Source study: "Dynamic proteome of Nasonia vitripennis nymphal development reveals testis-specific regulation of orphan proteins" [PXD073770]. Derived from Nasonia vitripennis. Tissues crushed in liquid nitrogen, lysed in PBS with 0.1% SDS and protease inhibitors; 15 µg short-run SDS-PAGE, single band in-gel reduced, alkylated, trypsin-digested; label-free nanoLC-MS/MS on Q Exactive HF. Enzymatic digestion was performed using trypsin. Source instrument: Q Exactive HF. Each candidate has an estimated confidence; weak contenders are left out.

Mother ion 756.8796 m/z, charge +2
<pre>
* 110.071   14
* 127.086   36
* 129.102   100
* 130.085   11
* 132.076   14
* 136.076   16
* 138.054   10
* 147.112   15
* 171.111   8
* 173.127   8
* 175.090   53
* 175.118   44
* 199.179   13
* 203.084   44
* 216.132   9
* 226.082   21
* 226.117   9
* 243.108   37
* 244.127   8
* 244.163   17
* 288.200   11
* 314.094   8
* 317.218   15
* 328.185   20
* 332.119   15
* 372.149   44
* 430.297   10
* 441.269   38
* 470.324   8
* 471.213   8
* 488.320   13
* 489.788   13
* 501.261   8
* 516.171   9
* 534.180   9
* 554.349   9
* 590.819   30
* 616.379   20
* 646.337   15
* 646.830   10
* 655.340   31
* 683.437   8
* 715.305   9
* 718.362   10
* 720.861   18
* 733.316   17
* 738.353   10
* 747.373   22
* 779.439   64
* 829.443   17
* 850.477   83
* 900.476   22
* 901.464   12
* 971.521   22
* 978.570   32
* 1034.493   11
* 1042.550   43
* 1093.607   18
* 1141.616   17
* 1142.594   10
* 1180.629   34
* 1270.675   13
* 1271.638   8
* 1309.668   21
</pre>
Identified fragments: y1 (147.112), y2 (244.163), y4 (501.261), y8 (829.443), y9 (900.476), y10 (971.521), y11 (1042.550), y12 (1141.616), y13 (1270.675), b2 (243.108), b3 (372.149), b4 (471.213), y1-H2O (129.102), y1-NH3 (130.085), b2-NH3 (226.082), b8-NH3 (738.353)
Ranking:
1. NQEVAAAASAVEQPK | 0.90
Elemental formula: C63H105N19O24
Theoretical neutral mass: 1511.7580 Da
Error: -8.8 ppm
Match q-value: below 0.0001
Order not shown by the fragments: N1-Q2, A8-V11, E12-Q13
Looks chimeric with: AMESDKAYQTVLR [z=2] - y1 (175.118), b2 (203.084), y2 (288.200), y4 (488.320), b5 (534.180), y5 (616.379), b7 (733.316), y6 (779.439), y7 (850.477), y8 (978.570), y10 (1180.629), y11 (1309.668)